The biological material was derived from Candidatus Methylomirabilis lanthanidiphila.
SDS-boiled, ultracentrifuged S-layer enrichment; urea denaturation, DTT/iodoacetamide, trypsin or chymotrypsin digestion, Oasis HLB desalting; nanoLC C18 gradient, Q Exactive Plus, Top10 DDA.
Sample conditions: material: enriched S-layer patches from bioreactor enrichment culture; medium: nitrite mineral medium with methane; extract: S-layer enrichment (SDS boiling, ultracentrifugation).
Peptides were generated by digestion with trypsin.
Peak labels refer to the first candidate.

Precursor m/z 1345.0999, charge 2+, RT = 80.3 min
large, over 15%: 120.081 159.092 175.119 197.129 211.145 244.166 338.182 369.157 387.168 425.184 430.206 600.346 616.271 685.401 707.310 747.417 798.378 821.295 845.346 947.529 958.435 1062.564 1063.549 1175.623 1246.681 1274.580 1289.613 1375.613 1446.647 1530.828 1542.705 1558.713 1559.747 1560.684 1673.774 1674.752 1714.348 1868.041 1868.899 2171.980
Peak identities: 338.182: y2; 159.092: imm. W; 1560.684: y14; 175.119: y1; 1446.647: y13; 1274.580: y11; 1673.774: y15; 845.346: y7; 387.168: b3; 616.271: y4; 1375.613: y12; 369.157: b3-H2O; 197.129: PV internal; 2171.980: y20; 958.435: y8; 1542.705: y14-H2O
Peptide: EAWMNGMPVINATSTQLGGDYDYR, 90%
Mods: none; Molecular formula: C116H173N31O39S2; Theoretical neutral mass: 2688.1948 Da; Bonds covered: 12 of 23; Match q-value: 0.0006; Species: Candidatus Methylomirabilis; Neutral mass: 2688.185 Da; Residues the ladder does not order: E1-W3, N5-V9, S14-Q16, G18-D20, Y21-D22